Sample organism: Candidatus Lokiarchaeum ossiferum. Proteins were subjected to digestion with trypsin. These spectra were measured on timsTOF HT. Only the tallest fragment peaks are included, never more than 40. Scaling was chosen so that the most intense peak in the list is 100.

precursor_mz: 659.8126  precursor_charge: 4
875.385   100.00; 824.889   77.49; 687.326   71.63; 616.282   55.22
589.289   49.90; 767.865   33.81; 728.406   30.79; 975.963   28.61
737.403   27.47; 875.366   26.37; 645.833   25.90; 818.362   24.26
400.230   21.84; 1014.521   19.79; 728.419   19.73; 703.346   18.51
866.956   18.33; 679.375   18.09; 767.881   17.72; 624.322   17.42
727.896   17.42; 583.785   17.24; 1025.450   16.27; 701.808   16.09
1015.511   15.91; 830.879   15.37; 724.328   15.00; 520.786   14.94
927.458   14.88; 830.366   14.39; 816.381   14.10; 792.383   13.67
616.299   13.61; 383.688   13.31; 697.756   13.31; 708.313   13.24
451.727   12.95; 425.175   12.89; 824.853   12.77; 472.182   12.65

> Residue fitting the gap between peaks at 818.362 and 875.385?
The separation is 57.023, consistent with glycine (G) at residue mass 57.021.

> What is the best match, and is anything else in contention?
RIAC(+57.02)DAMGINEDIYNYLSHPQR
Reliability: confident, 99%

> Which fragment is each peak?
400.230 y3; 624.322 y5; 737.403 y6; 1014.521 y8; 589.289 y9²⁺; 645.833 y10²⁺; 703.346 y11²⁺; 767.865 y12²⁺; 824.889 y13²⁺; 616.282 b5; 687.326 b6; 818.362 b7; 875.385 b8; 816.381 y13-NH3²⁺

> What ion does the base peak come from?
mz=875.385; ion=b8; description=the first 8 residues (RIACDAMG), charge 1+

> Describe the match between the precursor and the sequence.
The theoretical value, m/z 659.8141, yields a relative error of -2.2 ppm.

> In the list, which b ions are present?
b5, b6, b7 and b8.

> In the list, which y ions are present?
y3, y5, y6, y8, y9, y10, y11, y12 and y13.